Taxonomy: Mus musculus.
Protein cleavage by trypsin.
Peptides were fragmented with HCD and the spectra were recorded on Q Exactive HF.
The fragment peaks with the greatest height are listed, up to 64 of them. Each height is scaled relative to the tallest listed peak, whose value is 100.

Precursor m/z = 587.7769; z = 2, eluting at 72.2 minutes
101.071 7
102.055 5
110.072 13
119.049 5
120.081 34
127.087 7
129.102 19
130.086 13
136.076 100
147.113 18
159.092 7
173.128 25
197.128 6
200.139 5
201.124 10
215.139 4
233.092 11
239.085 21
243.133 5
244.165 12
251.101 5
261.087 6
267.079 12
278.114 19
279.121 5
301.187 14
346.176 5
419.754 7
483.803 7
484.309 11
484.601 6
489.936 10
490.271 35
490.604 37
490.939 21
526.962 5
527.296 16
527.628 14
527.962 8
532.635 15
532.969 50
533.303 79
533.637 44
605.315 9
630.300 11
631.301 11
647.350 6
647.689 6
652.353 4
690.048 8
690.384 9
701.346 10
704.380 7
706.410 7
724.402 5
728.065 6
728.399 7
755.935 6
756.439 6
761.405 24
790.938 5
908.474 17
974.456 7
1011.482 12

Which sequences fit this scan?
YCFGVEDTLK
Certainty: near certain

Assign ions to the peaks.
102.055 imm(E), 120.081 imm(F), 129.102 y1-H2O, 130.086 y1-NH3, 136.076 imm(Y), 147.113 y1, 239.085 a2, 267.079 b2, 605.315 y5, 704.380 y6, 761.405 y7, 908.474 y8, 1011.482 y9